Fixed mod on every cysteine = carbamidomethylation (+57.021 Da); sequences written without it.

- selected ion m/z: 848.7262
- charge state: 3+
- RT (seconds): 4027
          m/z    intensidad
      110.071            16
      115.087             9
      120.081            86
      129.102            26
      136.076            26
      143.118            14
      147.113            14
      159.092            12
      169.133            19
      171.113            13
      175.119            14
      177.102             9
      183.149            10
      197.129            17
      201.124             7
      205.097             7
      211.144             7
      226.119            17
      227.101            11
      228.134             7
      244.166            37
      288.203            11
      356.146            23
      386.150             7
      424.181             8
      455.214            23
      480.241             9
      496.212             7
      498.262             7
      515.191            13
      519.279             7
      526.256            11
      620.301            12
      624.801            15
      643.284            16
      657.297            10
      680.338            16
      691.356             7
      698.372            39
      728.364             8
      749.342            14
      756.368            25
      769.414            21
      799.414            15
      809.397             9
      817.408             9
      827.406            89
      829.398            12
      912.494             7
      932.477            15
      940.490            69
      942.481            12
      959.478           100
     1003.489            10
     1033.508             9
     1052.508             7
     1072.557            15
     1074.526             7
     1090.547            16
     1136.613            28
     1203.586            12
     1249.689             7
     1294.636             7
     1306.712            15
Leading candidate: HGETAFIAPQCEMIPIEWVCR
Reliability: 90%
Modified residues: only the fixed ones; Elemental formula: C112H170N30O32S3; Calculated mass: 2543.1760 Da; Error: -7.5 ppm; Bond coverage: 11 of 20; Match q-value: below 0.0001; Protein's organism: Oryctolagus cuniculus; Measured neutral mass: 2543.157 Da
Identified fragments:
y1 +R	175.119
y4 +WVC	620.301
y5 +E	749.342
y7 +PI	959.478
y7++	480.241
y8 +I	1072.557
y9 +M	1203.586
b5	496.212
b6 +F	643.284
b7 +I	756.368
b8 +A	827.406
b10 +PQ	1052.508
b8-H2O	809.397
a8	799.414
internal PQC	386.150
internal PQCE	515.191
imm. H	110.071
imm. F	120.081
imm. W	159.092
Likely interfering peptide: VALSDGHFIPVLGFGTYAPEEVPK/3 at m/z 848.45, with y1 147.113, b2 171.113, y2 244.166, b7 680.338, y6 698.372, y7 769.414, y8 932.477, b9 940.490, y10 1090.547, b11 1136.613, b12 1249.689, y12 1294.636, b13 1306.712

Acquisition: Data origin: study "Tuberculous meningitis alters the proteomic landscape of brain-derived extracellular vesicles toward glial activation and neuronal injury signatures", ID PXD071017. Sample source (organism): Oryctolagus cuniculus. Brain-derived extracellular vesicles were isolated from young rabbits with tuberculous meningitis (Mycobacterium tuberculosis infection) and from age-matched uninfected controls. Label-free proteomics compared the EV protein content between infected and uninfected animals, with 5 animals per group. Experimental condition: material: brain-derived extracellular vesicles. Cleavage enzyme: trypsin. The instrument was Orbitrap Exploris 240.